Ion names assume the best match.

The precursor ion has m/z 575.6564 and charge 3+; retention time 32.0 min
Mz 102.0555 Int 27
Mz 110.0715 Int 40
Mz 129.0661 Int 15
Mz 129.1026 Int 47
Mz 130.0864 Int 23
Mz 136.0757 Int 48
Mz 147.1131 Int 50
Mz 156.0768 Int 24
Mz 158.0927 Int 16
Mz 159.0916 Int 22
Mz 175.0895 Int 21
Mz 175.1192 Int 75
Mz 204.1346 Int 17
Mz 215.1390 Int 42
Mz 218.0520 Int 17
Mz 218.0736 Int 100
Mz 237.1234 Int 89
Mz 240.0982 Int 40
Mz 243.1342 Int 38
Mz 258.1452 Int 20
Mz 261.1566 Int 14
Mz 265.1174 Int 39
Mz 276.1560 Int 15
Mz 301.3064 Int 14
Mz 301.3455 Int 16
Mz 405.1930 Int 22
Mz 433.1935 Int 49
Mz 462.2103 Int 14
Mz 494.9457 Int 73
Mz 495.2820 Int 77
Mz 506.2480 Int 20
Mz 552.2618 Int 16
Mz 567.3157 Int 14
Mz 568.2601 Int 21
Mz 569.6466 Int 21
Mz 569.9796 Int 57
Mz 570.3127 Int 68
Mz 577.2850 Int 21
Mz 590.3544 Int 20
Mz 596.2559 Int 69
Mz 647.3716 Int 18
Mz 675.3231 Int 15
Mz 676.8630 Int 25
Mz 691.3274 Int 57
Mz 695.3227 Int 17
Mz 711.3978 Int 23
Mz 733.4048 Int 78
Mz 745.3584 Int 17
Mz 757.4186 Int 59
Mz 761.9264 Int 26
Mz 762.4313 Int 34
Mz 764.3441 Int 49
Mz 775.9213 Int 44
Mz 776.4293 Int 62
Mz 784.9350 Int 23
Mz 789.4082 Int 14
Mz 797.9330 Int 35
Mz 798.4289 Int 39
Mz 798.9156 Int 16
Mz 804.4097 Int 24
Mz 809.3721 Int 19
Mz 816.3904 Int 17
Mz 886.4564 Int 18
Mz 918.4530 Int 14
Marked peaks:
- y1, 175.1192
- y6, 745.3584
- y7, 816.3904
- y12+++, 494.9457
- b2, 243.1342
- b10++, 590.3544
- b11++, 647.3716
- b12++, 711.3978
- b13++, 775.9213
- y1-NH3, 158.0927
- y4-NH3++, 265.1174
- y11-NH3++, 676.8630
- y12-NH3++, 733.4048
- y13-NH3++, 797.9330
- a2, 215.1390
- precursor-H2O+++, 569.6466
- precursor-NH3+++, 569.9796
- imm(E), 102.0555
- y12+++ isotope, 495.2820
- precursor-NH3+++ isotope, 570.3127
- b13++ isotope, 776.4293
- y13-NH3++ isotope, 798.4289
Match: LELQRRLAAQNQER
Chance of being right: 99%
Theoretical neutral mass: 1723.9442 Da
Mass error: +1.9 ppm
Intensity explained: 42%
Bonds covered: 7 of 13
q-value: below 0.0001
Precursor neutral mass: 1723.947 Da
Order not fixed by the main ion series: L1-E2, L3-L7, A9-Q10

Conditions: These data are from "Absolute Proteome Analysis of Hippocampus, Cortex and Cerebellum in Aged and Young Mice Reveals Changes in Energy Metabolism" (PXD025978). Origin (species): Mus musculus. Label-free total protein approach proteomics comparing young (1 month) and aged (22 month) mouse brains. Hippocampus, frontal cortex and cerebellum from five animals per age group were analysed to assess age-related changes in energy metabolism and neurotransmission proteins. Sample conditions: strain: C57BL/10J; extract: SDS lysate, MED FASP LysC and trypsin digest. Proteolytic enzyme: trypsin. Measured on Q Exactive HF (HCD).